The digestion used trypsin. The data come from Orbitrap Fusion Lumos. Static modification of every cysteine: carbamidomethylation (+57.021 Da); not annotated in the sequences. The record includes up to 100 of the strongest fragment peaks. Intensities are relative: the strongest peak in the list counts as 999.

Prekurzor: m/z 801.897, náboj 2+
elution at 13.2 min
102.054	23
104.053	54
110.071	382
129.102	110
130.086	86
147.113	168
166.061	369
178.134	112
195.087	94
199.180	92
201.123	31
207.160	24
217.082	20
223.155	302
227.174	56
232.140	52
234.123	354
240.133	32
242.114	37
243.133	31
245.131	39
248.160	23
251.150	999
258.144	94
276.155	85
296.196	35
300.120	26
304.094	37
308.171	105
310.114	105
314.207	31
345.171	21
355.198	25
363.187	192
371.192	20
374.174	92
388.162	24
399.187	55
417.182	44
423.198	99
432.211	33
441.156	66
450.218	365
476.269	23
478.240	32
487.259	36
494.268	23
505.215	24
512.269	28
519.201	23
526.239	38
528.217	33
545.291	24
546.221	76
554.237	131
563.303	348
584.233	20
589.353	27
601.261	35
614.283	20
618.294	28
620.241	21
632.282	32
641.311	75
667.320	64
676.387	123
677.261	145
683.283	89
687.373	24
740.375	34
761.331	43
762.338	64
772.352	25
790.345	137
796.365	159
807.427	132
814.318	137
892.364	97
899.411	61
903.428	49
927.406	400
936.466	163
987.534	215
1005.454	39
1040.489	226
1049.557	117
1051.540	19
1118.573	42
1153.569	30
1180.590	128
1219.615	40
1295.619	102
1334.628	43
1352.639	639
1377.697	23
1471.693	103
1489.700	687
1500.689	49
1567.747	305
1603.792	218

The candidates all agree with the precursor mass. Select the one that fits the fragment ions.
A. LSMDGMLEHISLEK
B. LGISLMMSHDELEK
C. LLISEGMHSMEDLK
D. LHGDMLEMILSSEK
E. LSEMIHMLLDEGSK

Candidate D: LHGDMLEMILSSEK. Totals of matched b and y ions: 6 for A, 3 for B, 4 for C, 22 for D and 4 for E.

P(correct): 0.99
What each peak is: b2 = 251.150, y13 = 1489.700, y12 = 1352.639, b8 = 927.406, imm H = 110.071, y4 = 450.218, y5 = 563.303, a2 = 223.155, b9 = 1040.489, y3 = 363.187, y1 = 147.113, y8 = 936.466, b7 = 796.365, y7 = 807.427, b5 = 554.237, y10 = 1180.590, y6 = 676.387, y9 = 1049.557, y1-H2O = 129.102, internal HGD = 310.114, b3 = 308.171, y13-H2O = 1471.693, y11 = 1295.619, b4 = 423.198, internal HG = 195.087, y2-H2O = 258.144, internal IL-CO = 199.180, internal MLE = 374.174, y1-NH3 = 130.086, y2 = 276.155, internal HGDM = 441.156, b6 = 667.320, a8 = 899.411, internal IL = 227.174, imm M = 104.053, internal GDML = 417.182, y12-H2O = 1334.628, internal ML = 245.131, internal GDM = 304.094, internal LEMI = 487.259, internal ILS-H2O = 296.196, y4-H2O = 432.211, internal LS = 201.123, internal ILS = 314.207, internal LE = 243.133, b10 = 1153.569, internal MLEM = 505.215, y5-H2O = 545.291, imm E = 102.054, internal SE = 217.082